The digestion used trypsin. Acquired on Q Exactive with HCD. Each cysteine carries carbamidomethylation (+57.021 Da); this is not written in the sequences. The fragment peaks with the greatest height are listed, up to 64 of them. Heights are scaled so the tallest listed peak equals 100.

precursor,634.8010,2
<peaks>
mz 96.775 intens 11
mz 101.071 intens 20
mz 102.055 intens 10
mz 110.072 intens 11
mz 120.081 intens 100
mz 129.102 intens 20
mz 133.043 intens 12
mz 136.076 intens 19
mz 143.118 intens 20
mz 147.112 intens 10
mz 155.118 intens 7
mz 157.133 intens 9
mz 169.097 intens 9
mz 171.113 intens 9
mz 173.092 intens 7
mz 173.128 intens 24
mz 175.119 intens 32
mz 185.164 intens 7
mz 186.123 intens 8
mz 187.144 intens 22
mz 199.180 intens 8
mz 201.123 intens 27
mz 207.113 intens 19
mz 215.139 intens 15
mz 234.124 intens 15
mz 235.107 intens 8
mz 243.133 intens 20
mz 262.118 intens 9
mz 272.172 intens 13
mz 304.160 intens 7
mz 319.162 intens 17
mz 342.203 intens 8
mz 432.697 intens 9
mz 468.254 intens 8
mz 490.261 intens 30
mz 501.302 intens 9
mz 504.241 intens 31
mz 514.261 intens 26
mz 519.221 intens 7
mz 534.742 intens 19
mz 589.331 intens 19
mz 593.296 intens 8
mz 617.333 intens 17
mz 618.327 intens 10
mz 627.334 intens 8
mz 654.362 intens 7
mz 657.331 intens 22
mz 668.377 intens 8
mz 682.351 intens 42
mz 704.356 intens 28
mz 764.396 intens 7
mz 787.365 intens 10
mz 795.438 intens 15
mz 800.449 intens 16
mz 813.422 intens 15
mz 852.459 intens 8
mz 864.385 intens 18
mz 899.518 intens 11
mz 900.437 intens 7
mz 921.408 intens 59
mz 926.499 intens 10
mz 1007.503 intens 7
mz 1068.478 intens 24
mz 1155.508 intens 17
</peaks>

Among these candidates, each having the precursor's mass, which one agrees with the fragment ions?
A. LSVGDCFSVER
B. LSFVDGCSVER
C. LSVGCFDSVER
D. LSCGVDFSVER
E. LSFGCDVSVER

Option E: LSFGCDVSVER.

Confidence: almost certain, 99%
What each peak is: [(102.055, "Imm-E"), (120.081, "Imm-F"), (133.043, "Imm-C(cam)"), (173.128, "a2"), (175.119, "y1"), (201.123, "b2"), (304.160, "y2"), (432.697, "y7++"), (490.261, "y4"), (534.742, "y9++"), (589.331, "y5"), (704.356, "y6"), (864.385, "y7"), (921.408, "y8"), (1068.478, "y9"), (1155.508, "y10")]